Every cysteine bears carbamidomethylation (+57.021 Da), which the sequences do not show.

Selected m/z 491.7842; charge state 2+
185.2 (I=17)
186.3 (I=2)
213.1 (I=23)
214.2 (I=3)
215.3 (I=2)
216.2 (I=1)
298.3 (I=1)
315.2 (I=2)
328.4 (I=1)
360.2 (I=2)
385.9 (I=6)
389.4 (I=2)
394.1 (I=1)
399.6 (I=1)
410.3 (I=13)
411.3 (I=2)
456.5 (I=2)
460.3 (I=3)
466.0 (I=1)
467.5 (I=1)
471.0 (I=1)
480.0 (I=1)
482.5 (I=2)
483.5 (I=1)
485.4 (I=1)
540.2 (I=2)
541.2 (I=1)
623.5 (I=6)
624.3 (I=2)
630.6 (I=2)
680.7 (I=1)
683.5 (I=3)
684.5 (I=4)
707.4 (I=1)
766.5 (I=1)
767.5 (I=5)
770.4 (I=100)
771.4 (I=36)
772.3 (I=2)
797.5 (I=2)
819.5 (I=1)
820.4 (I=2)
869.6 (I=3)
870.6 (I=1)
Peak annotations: [(460.3, "y(4)"), (623.5, "y(5)"), (770.4, "y(6)"), (385.9, "y(6)²⁺"), (869.6, "y(7)"), (213.1, "b(2)"), (185.2, "a(2)"), (624.3, "y(5) isotope"), (771.4, "y(6) isotope"), (870.6, "y(7) isotope")]
What it could be:
  LVFYALEK	near certain
Calculated monoisotopic mass: 981.5535 Da | Intensity explained: 72% | Bonds covered: 4 of 7 | Precursor neutral mass: 981.554 Da | Order taken from the database: A5-K8

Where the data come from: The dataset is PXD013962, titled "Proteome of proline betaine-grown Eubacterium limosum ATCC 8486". Sample from Eubacterium limosum. Sample details: strain: ATCC 8486; material: cells; medium: defined medium with 50 mM proline betaine; treatment: growth substrate proline betaine. Proteolysis was carried out with trypsin. Acquisition was done on Orbitrap Fusion. Low-resolution MS/MS; allow 0.5 m/z on fragment masses.